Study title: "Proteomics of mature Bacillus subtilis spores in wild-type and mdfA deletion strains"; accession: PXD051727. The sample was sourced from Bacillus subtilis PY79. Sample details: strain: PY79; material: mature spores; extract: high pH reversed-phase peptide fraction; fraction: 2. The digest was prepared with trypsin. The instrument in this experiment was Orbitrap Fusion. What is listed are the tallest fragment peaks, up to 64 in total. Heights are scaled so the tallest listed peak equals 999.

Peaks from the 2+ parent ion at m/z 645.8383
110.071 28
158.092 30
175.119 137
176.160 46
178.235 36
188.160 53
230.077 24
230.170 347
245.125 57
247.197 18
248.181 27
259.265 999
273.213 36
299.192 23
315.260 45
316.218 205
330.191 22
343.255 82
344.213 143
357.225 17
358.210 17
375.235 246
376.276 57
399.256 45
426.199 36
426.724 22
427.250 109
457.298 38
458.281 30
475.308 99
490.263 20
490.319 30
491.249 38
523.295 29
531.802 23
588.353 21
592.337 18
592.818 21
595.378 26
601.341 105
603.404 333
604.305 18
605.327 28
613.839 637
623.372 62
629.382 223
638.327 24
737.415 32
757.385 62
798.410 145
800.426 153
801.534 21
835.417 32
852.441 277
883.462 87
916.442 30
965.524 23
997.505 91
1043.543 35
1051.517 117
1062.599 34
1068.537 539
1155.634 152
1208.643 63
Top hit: (+229.16)-NM(+15.99)PVNDLSR (very high)
Mass error: +1.5 ppm; Bond coverage: 6 of 8; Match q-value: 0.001; Source protein: Phosphate acetyltransferase (pta, P39646); Location: 296-304; Protein's organism: Bacillus subtilis; Observed mass: 1289.662 Da; Peptide ends: one end was not made by the enzyme; Stretches of unproven order: P3-V4, L7-S8
What each peak is: 158.092 is y1-NH3+ | 175.119 is y1+ | 230.170 is intact tag | 245.125 is y2-NH3+ | 316.218 is a1+ | 344.213 is b1+ | 357.225 is y3-H2O+ | 358.210 is y3-NH3+ | 375.235 is y3+ | 427.250 is b2-CH4SO+ | 490.263 is y4+ | 491.249 is b2+ | 604.305 is y5+ | 613.839 is precursor-CH4SO++ | 623.372 is b4-CH4SO+ | 737.415 is b5-CH4SO+ | 800.426 is y7+ | 852.441 is b6-CH4SO+ | 883.462 is y8-CH4SO+ | 916.442 is b6+ | 965.524 is b7-CH4SO+